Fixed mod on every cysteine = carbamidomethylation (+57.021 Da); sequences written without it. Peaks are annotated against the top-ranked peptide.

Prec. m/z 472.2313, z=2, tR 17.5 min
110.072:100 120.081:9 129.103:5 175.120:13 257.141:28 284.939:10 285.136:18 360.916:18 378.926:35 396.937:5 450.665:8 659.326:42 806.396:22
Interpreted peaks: Imm-H 110.072 | y7 659.326 | a2 257.141 | y8 806.396 | b2 285.136 | y1 175.120 | Imm-F 120.081
Matches: {"HFGAGGNQR": "fairly high"}
Modifications: none
Elemental formula: C39H58N16O12
Theoretical neutral mass: 942.4420 Da
Backbone bonds with an ion: 3 of 8
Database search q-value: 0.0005
Observed mass: 942.448 Da
Stretches of unproven order: G3-Q8

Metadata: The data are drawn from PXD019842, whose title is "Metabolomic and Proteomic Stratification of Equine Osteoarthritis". Source species: Equus caballus. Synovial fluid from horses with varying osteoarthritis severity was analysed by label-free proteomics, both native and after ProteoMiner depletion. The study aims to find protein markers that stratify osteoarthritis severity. Conditions of this sample: material: synovial fluid; extract: ProteoMiner depleted. The sample was digested using trypsin. The instrument in this experiment was Q Exactive.